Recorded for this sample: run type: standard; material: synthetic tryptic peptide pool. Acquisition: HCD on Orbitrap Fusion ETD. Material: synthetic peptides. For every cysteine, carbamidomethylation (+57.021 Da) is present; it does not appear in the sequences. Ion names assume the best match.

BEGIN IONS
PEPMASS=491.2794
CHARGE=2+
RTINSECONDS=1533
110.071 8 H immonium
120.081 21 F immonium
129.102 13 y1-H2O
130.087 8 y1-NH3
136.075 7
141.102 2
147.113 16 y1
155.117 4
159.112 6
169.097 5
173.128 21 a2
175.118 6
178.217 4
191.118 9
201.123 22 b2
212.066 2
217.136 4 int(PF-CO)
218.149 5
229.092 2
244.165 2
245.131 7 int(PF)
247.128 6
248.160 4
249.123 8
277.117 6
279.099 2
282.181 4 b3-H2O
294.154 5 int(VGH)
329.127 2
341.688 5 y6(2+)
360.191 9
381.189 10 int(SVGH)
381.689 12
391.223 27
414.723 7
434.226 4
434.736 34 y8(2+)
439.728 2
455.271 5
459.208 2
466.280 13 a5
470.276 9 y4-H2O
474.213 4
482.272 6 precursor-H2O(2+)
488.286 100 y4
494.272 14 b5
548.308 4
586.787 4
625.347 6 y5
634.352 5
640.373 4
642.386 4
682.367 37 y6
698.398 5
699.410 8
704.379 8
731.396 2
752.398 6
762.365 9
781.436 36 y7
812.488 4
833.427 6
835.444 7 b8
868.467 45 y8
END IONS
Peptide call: LSVGHPPFK
Reliability: 0.99
PTMs: none | Chemical formula: C47H72N12O11 | Precursor error: -0.1 ppm | Cleavage: one end was not made by the enzyme